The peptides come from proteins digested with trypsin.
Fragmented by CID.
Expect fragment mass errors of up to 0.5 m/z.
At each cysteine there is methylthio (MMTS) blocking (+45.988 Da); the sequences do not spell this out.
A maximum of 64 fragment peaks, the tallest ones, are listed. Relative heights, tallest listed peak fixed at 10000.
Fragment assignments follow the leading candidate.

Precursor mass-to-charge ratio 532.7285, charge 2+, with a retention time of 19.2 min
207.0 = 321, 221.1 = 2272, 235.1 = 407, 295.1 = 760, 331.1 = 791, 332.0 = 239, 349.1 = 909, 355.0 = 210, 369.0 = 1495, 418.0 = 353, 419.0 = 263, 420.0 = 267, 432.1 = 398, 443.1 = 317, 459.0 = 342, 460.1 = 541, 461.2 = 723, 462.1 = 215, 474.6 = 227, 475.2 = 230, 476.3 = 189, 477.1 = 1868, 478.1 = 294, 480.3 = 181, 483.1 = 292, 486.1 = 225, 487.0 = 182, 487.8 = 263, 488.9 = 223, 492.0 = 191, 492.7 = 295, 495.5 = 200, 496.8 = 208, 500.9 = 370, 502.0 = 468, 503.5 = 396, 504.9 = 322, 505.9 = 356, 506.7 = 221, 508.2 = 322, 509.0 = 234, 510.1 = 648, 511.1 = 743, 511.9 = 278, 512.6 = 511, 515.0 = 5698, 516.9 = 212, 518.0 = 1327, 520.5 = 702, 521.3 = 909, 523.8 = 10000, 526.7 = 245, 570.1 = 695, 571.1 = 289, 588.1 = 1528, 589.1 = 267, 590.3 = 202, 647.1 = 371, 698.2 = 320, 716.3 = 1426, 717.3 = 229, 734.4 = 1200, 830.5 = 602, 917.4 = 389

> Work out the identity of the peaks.
- 235.1: y2
- 349.1: y3
- 418.0: b5
- 460.1: y4-NH3
- 475.2: b6
- 477.1: y4
- 478.1: y4 isotope
- 523.8: p-H2O^2
- 588.1: b7
- 589.1: b7 isotope
- 698.2: b8-H2O
- 716.3: b8
- 734.4: y7
- 830.5: b9
- 917.4: b10

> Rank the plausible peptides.
#1 GSGESGIQNSE - 0.99

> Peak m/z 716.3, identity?
You are looking at b8 at m/z 716.3, which corresponds to the first 8 residues (GSGESGIQ), charge 1+.

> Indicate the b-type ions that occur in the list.
b5, b6, b7, b8, b9 and b10.

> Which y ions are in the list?
y2, y3, y4 and y7.